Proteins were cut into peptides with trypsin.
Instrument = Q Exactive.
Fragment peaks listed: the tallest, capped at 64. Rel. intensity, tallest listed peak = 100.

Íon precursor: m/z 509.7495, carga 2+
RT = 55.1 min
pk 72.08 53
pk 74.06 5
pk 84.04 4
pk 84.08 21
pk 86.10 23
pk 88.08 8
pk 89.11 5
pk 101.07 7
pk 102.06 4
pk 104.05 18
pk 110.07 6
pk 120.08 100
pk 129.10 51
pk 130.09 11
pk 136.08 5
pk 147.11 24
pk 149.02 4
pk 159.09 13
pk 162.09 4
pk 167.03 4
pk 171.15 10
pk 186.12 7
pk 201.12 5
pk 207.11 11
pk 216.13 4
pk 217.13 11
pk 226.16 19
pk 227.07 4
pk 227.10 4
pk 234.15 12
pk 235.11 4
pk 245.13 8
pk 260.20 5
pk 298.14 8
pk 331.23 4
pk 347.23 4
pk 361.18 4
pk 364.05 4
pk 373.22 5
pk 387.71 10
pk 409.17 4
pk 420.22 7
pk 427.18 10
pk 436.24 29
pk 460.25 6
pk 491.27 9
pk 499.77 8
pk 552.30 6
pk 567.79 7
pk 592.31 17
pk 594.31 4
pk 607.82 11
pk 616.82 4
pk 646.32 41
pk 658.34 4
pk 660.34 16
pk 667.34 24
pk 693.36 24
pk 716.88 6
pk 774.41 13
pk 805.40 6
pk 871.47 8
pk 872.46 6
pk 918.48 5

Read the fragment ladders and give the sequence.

Converting the precursor at m/z 509.7495 (2+) to neutral mass gives 1017.484 Da.

y series, C-terminal residue first, counted from water plus a proton (19.018):
y1 147.11: +128.09 = K
y2 260.20: +113.09 = L/I
y3 331.23: +71.03 = A
y4 491.27: +160.04 = C(+57.02)
y5 592.31: +101.04 = T
y6 693.36: +101.05 = T
Step from the last y ion to MH+: 325.13 = residues left unassigned

b ladder, starting at 1.007 for a proton, read from the N-terminus:
b ion 227.07: +226.06 = residues left unassigned
b ion 427.18: +200.11 = possibly L/I + S, or T + V

Between the cleavages of b 227.07 and y 693.36, by the precursor mass: 99.07 = V

That gives <gap 226.06>VTTC[+57.0215]ALK; these steps do not settle the rest. Mass does not tell L from I, so L stands for either.

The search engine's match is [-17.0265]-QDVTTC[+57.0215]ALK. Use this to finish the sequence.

226.06 Da is [-17.0265]-QD, whose residues add up to 226.059.
The peptide's calculated mass is 1017.480 Da.

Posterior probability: 99%
Peak annotations:
- 72.08: imm. V
- 74.06: imm. T
- 84.04: a1
- 84.08: imm. K-17
- 86.10: imm. L/I
- 101.07: imm. Q
- 129.10: y1-18
- 130.09: y1-17
- 147.11: y1
- 227.07: b2
- 260.20: y2
- 298.14: a3
- 331.23: y3
- 387.71: y7-18^2+
- 409.17: b4-18
- 427.18: b4
- 491.27: y4
- 592.31: y5
- 693.36: y6
- 774.41: y7-18
Probable second peptide in the scan: FPKPEWSK, charge 2, m/z 509.77; its peaks: y2 234.15, b2 245.13, b3 373.22, y3 420.22, y5 646.32, y7 871.47